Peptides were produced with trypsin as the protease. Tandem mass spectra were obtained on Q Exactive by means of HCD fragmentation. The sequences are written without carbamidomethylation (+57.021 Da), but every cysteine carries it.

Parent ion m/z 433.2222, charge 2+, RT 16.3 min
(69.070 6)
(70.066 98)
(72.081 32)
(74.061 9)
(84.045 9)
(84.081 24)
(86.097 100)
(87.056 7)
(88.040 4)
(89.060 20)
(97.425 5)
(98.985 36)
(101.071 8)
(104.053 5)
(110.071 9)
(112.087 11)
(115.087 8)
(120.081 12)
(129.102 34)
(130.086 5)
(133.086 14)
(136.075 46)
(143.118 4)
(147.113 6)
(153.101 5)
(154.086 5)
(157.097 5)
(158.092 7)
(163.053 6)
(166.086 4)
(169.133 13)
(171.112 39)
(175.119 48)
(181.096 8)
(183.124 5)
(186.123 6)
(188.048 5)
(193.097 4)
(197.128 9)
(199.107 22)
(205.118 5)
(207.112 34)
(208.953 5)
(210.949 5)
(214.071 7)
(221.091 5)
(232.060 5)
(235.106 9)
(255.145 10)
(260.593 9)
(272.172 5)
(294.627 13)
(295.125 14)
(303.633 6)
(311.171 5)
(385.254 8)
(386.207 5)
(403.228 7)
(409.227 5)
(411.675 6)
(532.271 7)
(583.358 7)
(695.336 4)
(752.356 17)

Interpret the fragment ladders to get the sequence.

The precursor's neutral mass is 864.430 Da, given m/z 433.2222 and charge 2+.

y fragments, read from the C-terminus, starting with one water and one proton (19.018):
y1 175.119: +156.101 = R
y3 403.228: +228.109 = possibly D + L/I, or E + V, or M + P (order not shown)
y4 532.271: +129.043 = E
y5 695.336: +163.065 = Y
y6 752.356: +57.020 = G
Delta (MH+ - last y): 113.08 = L/I

From these steps alone: LGYE[228.109 Da]R. L stands for leucine or isoleucine, which have the same mass.

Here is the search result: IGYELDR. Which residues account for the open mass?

228.109 Da is LD, whose residues add up to 228.111.
The whole peptide comes to 864.434 Da, against 864.430 measured.

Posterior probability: 99%
Peaks accounted for:
175.12	y1
403.23	y3
532.27	y4
695.34	y5
752.36	y6
171.11	b2
158.09	y1-NH3
153.10	b2-H2O
143.12	a2
84.05	imm E-H2O
86.10	imm L/I
88.04	imm D
112.09	imm R-NH3
136.08	imm Y